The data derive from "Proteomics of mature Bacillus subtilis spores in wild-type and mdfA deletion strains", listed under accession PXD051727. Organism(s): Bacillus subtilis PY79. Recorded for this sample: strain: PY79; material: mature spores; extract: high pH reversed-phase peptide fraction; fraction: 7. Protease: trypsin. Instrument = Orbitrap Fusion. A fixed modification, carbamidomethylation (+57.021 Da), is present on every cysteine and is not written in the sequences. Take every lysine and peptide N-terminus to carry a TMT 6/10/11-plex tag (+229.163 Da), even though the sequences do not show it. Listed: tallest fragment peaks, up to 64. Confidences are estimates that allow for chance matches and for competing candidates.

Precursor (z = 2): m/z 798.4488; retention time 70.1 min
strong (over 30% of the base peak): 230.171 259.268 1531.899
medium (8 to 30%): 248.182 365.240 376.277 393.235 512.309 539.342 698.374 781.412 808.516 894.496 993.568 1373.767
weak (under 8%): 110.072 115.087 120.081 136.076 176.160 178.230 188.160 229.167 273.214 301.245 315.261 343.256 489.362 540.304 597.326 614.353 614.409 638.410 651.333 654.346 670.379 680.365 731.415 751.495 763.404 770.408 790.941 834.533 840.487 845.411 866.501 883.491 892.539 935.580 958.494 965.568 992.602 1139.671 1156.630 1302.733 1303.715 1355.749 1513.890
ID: YFGTM[Oxidation]LVYK
Reliability: firm
Other contenders: none
Modified residues: oxidation on M5 | Formula: C71[13C]8H120N12[15N]2O18S | Monoisotopic mass: 1594.8835 Da | Precursor mass error: -0.3 ppm | From protein: Phosphate acetyltransferase (pta, P39646) | Species: Bacillus subtilis | Measured neutral mass: 1594.883 Da | Termini: one end was not made by the enzyme
Peak identities: y1+ 376.277 | y2+ 539.342 | y3+ 638.410 | y4+ 751.495 | b1+ 393.235 | b2+ 540.304 | b3+ 597.326 | b4+ 698.374 | b5+ 845.411 | b6+ 958.494 | y5-CH4SO+ 834.533 | y6-CH4SO+ 935.580 | y7-CH4SO+ 992.602 | y8-CH4SO+ 1139.671 | b4-H2O+ 680.365 | b5-CH4SO+ 781.412 | b6-CH4SO+ 894.496 | b7-CH4SO+ 993.568 | b8-CH4SO+ 1156.630 | a1+ 365.240 | a2+ 512.309 | a4+ 670.379 | imm F 120.081 | imm Y 136.076 | tag ion 230.171